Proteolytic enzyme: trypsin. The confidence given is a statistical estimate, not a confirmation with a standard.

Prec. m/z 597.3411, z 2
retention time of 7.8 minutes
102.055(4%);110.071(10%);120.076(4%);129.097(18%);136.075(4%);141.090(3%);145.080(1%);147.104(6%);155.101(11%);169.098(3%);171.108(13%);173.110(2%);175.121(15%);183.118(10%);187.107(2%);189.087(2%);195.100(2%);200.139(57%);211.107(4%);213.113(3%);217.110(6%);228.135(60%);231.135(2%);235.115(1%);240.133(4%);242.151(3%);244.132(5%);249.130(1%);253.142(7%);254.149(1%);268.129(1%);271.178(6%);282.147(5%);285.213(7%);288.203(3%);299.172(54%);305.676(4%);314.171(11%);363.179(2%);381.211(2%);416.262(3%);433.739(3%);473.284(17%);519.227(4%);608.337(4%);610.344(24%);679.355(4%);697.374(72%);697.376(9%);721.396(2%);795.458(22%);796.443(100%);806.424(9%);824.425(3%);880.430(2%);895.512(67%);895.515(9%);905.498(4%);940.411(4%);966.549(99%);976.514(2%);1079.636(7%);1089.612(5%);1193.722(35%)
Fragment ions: 175.121 = y1+ +R; 288.203 = y2+ +I; 416.262 = y4+ +GA; 473.284 = y5+ +G; 610.344 = y6+ +H; 305.676 = y6++; 697.374 = y7+ +S; 796.443 = y8+ +V; 895.512 = y9+ +V; 966.549 = y10+ +A; 1079.636 = y11+ +L; 228.135 = b2+ +NL; 299.172 = b3+ +A; 721.396 = b7+; 211.107 = b2-NH3+; 282.147 = b3-NH3+; 381.211 = b4-NH3+; 200.139 = a2+; 271.178 = a3+; 169.098 = int. VS-H2O; 187.107 = int. VS; 242.151 = int. GAI; 110.071 = imm. H
Candidate peptides:
1) NLAVVSHGGAIR	99%
PTMs: none | Molecular formula: C51H88N18O15 | Error: -0.0 ppm | Bond coverage: 10 of 11 | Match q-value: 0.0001 | Order taken from the database: G9-A10